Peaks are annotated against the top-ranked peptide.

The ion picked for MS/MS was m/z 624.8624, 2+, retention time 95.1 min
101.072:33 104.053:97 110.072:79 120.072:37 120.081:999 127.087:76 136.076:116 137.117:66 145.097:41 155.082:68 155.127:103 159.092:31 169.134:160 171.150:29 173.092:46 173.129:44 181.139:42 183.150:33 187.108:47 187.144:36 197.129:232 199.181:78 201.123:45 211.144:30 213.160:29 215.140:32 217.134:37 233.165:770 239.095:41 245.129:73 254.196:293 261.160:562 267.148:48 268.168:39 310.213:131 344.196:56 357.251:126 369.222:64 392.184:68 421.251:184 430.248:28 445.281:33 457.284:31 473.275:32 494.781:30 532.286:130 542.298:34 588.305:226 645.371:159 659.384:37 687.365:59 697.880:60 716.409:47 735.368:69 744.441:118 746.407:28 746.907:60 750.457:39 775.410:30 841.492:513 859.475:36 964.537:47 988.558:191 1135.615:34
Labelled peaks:
120.081: Imm-F
136.076: Imm-Y
137.117: y1-H2O
155.127: y1
169.134: int. PV-CO
197.129: int. PV
213.160: int. VI
217.134: int. FP-CO
233.165: a2
245.129: int. FP
254.196: y2
261.160: b2
310.213: int. PVI
344.196: int. FPV
369.222: y3
392.184: int. IYD
421.251: y7 2+
457.284: int. FPVI
473.275: int. PVIY
494.781: y8 2+
532.286: y4
588.305: int. PVIYD
645.371: y5
744.441: y6
841.492: y7
988.558: y8
Matches:
* LFFPVIYDVK(+8.01) [very high]
Molecular formula: C58[13C]6H93N9[15N]2O14
Precursor mass error: +4.6 ppm
Explained intensity: 75%
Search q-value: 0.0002
Protein's organism: Homo sapiens
Order not shown by the fragments: L1-F2

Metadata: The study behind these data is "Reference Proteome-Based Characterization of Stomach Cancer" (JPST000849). Sample origin: Homo sapiens. Experimental condition: strain: SNU-1; material: cells; health: stomach cancer; fraction: fraction 7. Cleavage enzyme: trypsin. Instrument and fragmentation method: Q Exactive, HCD.